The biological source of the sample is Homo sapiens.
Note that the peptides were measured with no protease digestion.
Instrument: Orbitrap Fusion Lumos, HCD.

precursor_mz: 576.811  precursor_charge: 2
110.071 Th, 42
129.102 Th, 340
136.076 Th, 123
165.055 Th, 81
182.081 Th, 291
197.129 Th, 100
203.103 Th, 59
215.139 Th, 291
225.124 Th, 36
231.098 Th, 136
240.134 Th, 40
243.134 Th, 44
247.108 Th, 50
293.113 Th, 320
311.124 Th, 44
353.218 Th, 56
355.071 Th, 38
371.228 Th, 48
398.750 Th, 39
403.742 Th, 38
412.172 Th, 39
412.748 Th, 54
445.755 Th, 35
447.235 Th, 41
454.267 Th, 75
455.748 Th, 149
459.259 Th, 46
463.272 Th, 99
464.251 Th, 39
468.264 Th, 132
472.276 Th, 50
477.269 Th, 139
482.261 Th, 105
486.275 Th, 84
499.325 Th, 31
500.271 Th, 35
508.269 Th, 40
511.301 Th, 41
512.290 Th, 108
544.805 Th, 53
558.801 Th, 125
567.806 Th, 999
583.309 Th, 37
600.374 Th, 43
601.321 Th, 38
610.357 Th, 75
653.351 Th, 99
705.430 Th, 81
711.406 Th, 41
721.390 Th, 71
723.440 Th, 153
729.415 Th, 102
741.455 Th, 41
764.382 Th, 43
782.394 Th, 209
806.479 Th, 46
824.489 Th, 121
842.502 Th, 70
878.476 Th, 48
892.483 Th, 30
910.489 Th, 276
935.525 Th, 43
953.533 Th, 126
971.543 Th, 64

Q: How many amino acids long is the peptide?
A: It has 9 residues.

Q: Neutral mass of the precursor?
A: 1151.607 Da; that is (m/z − 1.00728) times 2.

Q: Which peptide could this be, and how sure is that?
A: ELKEKLTEY (99%)

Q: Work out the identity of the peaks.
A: 136.076 -> Imm-Y | 182.081 -> y(1)+ | 203.103 -> int TE-CO | 215.139 -> a(2)+ | 225.124 -> b(2)-H2O+ | 231.098 -> int TE | 243.134 -> b(2)+ | 293.113 -> y(2)-H2O+ | 311.124 -> y(2)+ | 353.218 -> b(3)-H2O+ | 371.228 -> b(3)+ | 412.172 -> y(3)+ | 412.748 -> b(7)-H2O++ | 447.235 -> y(7)-NH3++ | 455.748 -> y(7)++ | 472.276 -> a(4)+ | 477.269 -> b(8)-H2O++ | 482.261 -> b(4)-H2O+ | 486.275 -> b(8)++ | 499.325 -> int LKEK | 500.271 -> b(4)+ | 512.290 -> y(8)++ | 567.806 -> parent-H2O++ | 610.357 -> b(5)-H2O+ | 653.351 -> y(5)+ | 723.440 -> b(6)-H2O+ | 741.455 -> b(6)+ | 764.382 -> y(6)-H2O+ | 782.394 -> y(6)+ | 824.489 -> b(7)-H2O+ | 842.502 -> b(7)+ | 892.483 -> y(7)-H2O+ | 910.489 -> y(7)+ | 953.533 -> b(8)-H2O+ | 971.543 -> b(8)+

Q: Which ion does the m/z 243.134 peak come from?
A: m/z 243.134 is due to b(2)+, that is, the first 2 residues (EL), charge 1+.

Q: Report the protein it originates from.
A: Polypeptide N-acetylgalactosaminyltransferase 18 (GALNT18, Q6P9A2), residues 200 to 208.

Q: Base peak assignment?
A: Ion parent-H2O++ is the peak at m/z 567.806: the whole peptide after loss of water.

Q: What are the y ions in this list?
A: y1, y2, y3, y5, y6, y7 and y8.